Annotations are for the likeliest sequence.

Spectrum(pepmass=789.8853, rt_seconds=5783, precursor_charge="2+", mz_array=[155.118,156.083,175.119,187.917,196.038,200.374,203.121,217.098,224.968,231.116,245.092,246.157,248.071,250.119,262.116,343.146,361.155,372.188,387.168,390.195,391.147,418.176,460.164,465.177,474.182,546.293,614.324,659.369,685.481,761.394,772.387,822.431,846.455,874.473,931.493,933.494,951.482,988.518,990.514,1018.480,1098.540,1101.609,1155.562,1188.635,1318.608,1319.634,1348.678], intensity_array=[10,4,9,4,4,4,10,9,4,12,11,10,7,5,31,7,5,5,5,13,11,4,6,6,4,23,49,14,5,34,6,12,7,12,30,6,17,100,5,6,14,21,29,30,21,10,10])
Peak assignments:
| m/z | ion |
|---|---|
| 175.119 | y1 +R |
| 246.157 | y2 +A |
| 614.324 | y6 |
| 761.394 | y7 +F |
| 874.473 | y8 +L |
| 931.493 | y9 +G |
| 988.518 | y10 +G |
| 1101.609 | y11 +L |
| 1188.635 | y12 +S |
| 1348.678 | y13 +C(cam) |
| 231.116 | b2 +VM |
| 391.147 | b3 +C(cam) |
| 460.164 | b4-H2O |
| 203.121 | a2 |
| 248.071 | int C(cam)S |
| 343.146 | int C(cam)SL-H2O |
| 361.155 | int C(cam)SL |
| 418.176 | int C(cam)SLG |
Peptide: VMC(cam)SLGGLFPAAEAR
Confidence in the match: fairly high, 90%
Elemental formula: C68H111N19O20S2; Mass error: -8.5 ppm; Intensity explained: 56%; Protein match: Intercellular adhesion molecule 1 (ICAM1, Q9ERF7); Location: 237-251; Species: Cricetulus griseus; Measured neutral mass: 1577.756 Da; Residues whose order the peaks leave open: V1-M2, P10-E13

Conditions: Material from Cricetulus griseus was analysed. Recorded for this sample: strain: CHO-K1 (monoclonal antibody producing); material: cells; medium: SFM-II; treatment: 37 °C (no shift). Digestion: trypsin. Instrument and fragmentation method: Orbitrap Eclipse, HCD.